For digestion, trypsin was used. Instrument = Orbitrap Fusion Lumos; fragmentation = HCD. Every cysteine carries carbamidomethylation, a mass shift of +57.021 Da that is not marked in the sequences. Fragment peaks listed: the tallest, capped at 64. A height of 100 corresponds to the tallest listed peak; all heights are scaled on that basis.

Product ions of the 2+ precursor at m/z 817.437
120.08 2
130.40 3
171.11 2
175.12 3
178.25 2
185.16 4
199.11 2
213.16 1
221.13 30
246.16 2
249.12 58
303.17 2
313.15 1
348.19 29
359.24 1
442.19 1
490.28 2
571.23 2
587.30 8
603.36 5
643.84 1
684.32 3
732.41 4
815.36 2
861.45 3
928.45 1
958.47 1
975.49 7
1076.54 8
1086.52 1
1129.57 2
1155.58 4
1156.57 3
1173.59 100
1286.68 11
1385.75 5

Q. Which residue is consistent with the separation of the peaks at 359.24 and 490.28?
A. The gap equals 131.04 and corresponds to methionine (M), which has a residue mass of 131.04.

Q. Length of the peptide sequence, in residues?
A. Its length is 14 residues.

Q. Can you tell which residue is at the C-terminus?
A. Residue: arginine (R).

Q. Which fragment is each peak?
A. y1 +R 175.12 | y2 +A 246.16 | y3 +I 359.24 | y4 +M 490.28 | y5 +L 603.36 | y6 +E 732.41 | y7 +E 861.45 | y8 +N 975.49 | y9 +T 1076.54 | y10 +P 1173.59 | y10++ 587.30 | y11 +I 1286.68 | y11++ 643.84 | y12 +V 1385.75 | b2 +TF 249.12 | b3 +V 348.19 | y8-NH3 958.47 | y10-H2O 1155.58 | y10-NH3 1156.57 | a2 221.13 | internal-PT-CO 171.11 | internal-VI-CO 185.16 | internal-PT 199.11 | internal-VI 213.16 | internal-PTN 313.15 | internal-PTNE 442.19 | internal-PTNEE 571.23 | internal-PTNEEL 684.32 | immonium F 120.08

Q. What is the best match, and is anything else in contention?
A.
- TFVIPTNEELMIAR [0.99]

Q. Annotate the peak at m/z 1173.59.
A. You are looking at y10 at m/z 1173.59, which corresponds to the last 10 residues (PTNEELMIAR), charge 1+.